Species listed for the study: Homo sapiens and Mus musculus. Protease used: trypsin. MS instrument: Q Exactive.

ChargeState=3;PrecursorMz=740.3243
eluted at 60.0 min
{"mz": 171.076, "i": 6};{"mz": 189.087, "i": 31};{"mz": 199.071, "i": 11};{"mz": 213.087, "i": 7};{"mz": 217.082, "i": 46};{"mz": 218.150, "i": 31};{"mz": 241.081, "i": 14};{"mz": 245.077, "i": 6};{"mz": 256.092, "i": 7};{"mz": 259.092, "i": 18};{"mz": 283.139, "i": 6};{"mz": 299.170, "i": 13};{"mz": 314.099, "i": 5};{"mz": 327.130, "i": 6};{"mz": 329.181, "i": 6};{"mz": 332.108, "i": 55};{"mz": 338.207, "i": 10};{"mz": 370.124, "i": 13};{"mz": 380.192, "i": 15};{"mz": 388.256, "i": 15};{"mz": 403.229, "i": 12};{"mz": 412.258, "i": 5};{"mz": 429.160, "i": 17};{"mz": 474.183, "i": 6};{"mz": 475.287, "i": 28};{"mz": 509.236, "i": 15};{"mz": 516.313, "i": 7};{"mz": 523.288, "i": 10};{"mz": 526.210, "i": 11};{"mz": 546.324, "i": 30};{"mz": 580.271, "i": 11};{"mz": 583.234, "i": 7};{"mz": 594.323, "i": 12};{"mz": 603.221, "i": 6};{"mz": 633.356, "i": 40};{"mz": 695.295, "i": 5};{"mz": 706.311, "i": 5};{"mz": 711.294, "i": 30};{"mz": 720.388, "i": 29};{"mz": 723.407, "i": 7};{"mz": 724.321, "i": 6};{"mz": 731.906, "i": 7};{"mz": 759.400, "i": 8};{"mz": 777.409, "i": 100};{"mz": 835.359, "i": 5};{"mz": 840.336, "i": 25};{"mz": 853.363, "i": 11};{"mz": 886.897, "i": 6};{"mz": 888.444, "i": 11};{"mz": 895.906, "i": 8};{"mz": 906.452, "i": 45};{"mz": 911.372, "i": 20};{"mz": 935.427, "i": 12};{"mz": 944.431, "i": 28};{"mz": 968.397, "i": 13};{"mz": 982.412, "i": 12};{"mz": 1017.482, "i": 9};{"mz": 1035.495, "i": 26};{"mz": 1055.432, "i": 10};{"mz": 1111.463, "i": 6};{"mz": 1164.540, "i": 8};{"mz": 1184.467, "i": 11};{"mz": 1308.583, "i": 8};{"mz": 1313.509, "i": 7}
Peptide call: SEDPPGQEAGSEEEGSSASGLAK 99%
Theoretical neutral mass: 2217.9509 Da
Precursor mass error: +0.1 ppm
Protein: Clustered mitochondria protein homolog (CLUH, O75153)
Observed mass: 2217.951 Da
Residues whose order the peaks leave open: S1-E2, G20-L21, A22-K23
Fragment matches: a2 189.09; b2-H2O 199.07; internal DP 213.09; b2 217.08; y2 218.15; internal EE-H2O 241.08; internal ED 245.08; internal EE 259.09; internal PGQ 283.14; b3-H2O 314.10; internal ASGL 329.18; b3 332.11; internal PPGQ 380.19; y4 388.26; b4 429.16; y5 475.29; internal PPGQE 509.24; b5 526.21; y6 546.32; internal PPGQEA 580.27; b6 583.23; y7 633.36; b7 711.29; y8 720.39; y9-H2O 759.40; y9 777.41; b8 840.34; y19-H2O²⁺ 886.90; y10-H2O 888.44; y19²⁺ 895.91; y10 906.45; b9 911.37; y20-H2O²⁺ 935.43; y20²⁺ 944.43; b10 968.40; y11-H2O 1017.48; y11 1035.50; b11 1055.43; y12 1164.54; b12 1184.47; y14 1308.58; b13 1313.51